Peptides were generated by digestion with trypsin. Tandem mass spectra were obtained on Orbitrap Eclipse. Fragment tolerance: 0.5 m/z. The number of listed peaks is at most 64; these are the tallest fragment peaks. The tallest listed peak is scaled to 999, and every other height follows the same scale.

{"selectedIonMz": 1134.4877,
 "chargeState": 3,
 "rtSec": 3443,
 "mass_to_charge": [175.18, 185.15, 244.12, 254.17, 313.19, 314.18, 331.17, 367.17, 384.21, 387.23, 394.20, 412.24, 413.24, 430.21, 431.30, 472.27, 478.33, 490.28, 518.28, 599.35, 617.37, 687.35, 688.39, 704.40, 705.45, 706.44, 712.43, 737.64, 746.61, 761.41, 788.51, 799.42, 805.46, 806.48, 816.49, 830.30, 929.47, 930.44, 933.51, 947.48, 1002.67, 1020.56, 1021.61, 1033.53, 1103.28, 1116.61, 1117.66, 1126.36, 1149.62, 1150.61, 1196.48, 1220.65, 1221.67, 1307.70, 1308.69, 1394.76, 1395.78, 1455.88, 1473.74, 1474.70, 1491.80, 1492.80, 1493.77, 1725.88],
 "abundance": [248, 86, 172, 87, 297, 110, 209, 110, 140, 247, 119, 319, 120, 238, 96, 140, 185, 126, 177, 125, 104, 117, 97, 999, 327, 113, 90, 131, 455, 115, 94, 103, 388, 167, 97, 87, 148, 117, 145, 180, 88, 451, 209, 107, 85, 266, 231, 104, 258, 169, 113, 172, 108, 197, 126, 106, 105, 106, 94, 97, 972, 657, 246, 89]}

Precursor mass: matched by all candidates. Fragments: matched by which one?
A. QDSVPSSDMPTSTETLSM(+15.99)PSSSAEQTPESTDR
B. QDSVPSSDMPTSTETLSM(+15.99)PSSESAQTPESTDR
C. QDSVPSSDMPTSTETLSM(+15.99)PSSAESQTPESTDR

Choice C (QDSVPSSDMPTSTETLSM(+15.99)PSSAESQTPESTDR). Matches among the b and y ions: 16 for A, 16 for B and 18 for C.

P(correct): 98%
Annotation: {"y1+": 175.18, "b2+": 244.12, "b3-H2O+": 313.19, "b3+": 331.17, "b4-H2O+": 412.24, "b4+": 430.21, "b4+ isotope": 431.30, "y4+": 478.33, "y6-NH3+": 687.35, "y6+": 704.40, "y6+ isotope": 705.45, "y14++": 746.61, "y7-NH3+ or a8+": 788.51, "b8-NH3+": 799.42, "y7+": 805.46, "y7+ isotope": 806.48, "b8+": 816.49, "b9-H2O+": 929.47, "y8+": 933.51, "b9+": 947.48, "y9+": 1020.56, "y9+ isotope": 1021.61, "y10+": 1149.62, "y10+ isotope": 1150.61, "y11+": 1220.65, "y11+ isotope": 1221.67, "y12+": 1307.70, "y12+ isotope": 1308.69, "y13+ or y26++": 1394.76, "y14-H2O+": 1473.74, "y14-NH3+": 1474.70, "y14+": 1491.80, "y14+ isotope": 1492.80, "y16+": 1725.88}